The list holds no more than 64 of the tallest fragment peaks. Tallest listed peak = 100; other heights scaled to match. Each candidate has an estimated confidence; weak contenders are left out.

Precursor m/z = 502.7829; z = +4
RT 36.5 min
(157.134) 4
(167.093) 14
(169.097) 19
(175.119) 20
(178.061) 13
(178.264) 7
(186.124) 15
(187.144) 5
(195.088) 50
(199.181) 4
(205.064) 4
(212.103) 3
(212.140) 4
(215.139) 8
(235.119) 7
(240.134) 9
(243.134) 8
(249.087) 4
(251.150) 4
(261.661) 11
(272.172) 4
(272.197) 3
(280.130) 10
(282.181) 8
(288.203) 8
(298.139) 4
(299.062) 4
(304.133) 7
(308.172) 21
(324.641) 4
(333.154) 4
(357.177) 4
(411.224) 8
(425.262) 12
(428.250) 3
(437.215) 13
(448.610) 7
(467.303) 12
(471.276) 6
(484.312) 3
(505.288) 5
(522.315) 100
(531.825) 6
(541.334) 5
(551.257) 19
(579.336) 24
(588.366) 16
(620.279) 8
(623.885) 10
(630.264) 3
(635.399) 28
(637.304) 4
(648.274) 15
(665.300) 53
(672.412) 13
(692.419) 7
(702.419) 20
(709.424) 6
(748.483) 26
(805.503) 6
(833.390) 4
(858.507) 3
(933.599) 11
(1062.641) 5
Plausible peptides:
#1 GHLENNPALEK[+57.0215]LLPHIR (0.75)
Neutral mass: 2007.102 Da
Fragment annotation: y1 (175.119), y2 (288.203), y3 (425.262), y4 (522.315), y4(2+) (261.661), y5 (635.399), y6 (748.483), y7 (933.599), y7(2+) (467.303), y8 (1062.641), y8(2+) (531.825), y9(2+) (588.366), y10(2+) (623.885), y11(2+) (672.412), y11(3+) (448.610), b2 (195.088), b3 (308.172), b4 (437.215), b5 (551.257), b6 (665.300), b6(2+) (333.154), b8 (833.390), y4-17 (505.288), b6-17 (648.274), b6-17(2+) (324.641), a2 (167.093), a6 (637.304), int. PA (169.097), int. NP (212.103), int. LE-28 (215.139), int. PH (235.119), int. LE (243.134), int. HL (251.150), int. PAL (282.181), int. LEN (357.177), int. PALE (411.224), int. LEK[+57.0215] (428.250), int. LEK[+57.0215]L (541.334), int. PALEK[+57.0215]L (709.424)

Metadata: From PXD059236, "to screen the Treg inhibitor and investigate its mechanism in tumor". The sample was taken from Homo sapiens. Sample conditions: strain: HEK293T expressing RUNX1-Clu-Myc; genotype: overexpression of RUNX1-Clu-Myc; treatment: MG132 then Lanatoside C; dose: MG132 5 µM; time: MG132 1 h, then Lanatoside C 6 h. Digest: trypsin. The peptide ions were fragmented by HCD; the mass spectrometer was Orbitrap Fusion Lumos.